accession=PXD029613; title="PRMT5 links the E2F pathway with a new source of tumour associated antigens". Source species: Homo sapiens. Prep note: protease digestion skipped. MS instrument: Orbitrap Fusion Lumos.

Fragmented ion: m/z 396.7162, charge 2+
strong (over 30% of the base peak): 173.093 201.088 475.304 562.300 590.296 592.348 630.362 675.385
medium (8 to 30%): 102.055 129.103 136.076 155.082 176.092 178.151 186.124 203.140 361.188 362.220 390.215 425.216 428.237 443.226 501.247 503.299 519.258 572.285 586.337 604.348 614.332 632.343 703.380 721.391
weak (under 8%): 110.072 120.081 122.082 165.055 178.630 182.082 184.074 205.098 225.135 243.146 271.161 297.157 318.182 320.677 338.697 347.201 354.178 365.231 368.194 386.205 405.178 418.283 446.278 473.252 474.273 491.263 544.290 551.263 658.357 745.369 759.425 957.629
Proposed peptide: AEGKGFIA
Estimated probability: 99%
Theoretical neutral mass: 791.4178 Da
Explained intensity: 53%
Bonds covered: 6 of 7
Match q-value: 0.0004
Measured neutral mass: 791.418 Da
Order not shown by the fragments: G3-K4
Annotation: 590.296 -> b6, 173.093 -> a2, 592.348 -> y6, 562.300 -> a6, 675.385 -> a7, 201.088 -> b2, 390.215 -> int. GKGF, 703.380 -> b7, 102.055 -> E immonium, 721.391 -> y7, 572.285 -> b6-H2O, 203.140 -> y2, 443.226 -> b5, 425.216 -> b5-H2O, 318.182 -> int. GFI, 446.278 -> int. KGFI, 120.081 -> F immonium, 386.205 -> b4, 368.194 -> b4-H2O, 243.146 -> int. GKG